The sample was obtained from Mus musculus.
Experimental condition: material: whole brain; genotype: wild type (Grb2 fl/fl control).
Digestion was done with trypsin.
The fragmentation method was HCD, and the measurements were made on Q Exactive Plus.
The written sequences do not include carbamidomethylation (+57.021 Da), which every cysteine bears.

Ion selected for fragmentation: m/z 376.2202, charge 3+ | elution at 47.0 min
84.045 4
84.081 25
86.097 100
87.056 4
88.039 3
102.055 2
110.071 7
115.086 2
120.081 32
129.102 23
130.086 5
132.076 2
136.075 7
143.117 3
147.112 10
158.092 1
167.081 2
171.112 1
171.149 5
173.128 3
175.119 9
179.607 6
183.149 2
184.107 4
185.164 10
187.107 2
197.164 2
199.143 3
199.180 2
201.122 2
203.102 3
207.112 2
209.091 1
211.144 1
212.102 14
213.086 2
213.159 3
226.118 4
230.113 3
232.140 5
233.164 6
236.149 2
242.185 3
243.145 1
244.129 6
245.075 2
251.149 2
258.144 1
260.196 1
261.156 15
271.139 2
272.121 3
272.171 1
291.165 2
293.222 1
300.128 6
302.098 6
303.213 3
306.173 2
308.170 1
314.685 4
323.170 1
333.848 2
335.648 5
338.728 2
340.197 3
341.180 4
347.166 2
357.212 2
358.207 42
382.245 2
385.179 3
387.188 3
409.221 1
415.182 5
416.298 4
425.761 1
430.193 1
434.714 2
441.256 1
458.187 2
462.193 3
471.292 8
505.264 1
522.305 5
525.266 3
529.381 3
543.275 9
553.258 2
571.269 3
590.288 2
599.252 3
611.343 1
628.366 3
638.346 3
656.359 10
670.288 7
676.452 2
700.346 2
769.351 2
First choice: LKDEGLLPNK
Chance of being right: 99%
PTMs: none; Chemical formula: C50H87N13O16; Calculated monoisotopic mass: 1125.6394 Da; Precursor mass error: -0.5 ppm; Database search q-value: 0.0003; Species: Mus musculus
Annotated peaks:
  84.045 imm. E-H2O
  84.081 imm. K-NH3
  86.097 imm. L/I
  87.056 imm. N
  88.039 imm. D
  102.055 imm. E
  129.102 y1-H2O
  130.086 y1-NH3
  143.117 int GL-CO
  147.112 y1
  171.112 int GL
  179.607 y3++
  183.149 int LP-CO
  184.107 int PN-CO
  211.144 int LP
  212.102 int PN
  236.149 y4++
  242.185 b2
  243.145 y2-H2O
  244.129 y2-NH3
  245.075 int DE
  261.156 y2
  302.098 int DEG
  340.197 y3-H2O
  341.180 y3-NH3
  357.212 b3
  358.207 y3
  415.182 int DEGL
  430.193 int KDEG
  471.292 y4
  525.266 b5-H2O
  543.275 b5
  628.366 a6
  638.346 b6-H2O
  656.359 b6
Likely also present: FLVVAHDDGR, charge 3, m/z 376.86; its peaks: y1 175.119, y2 232.140, y3 347.166, y4 462.193, y5 599.252, y6 670.288, y7 769.351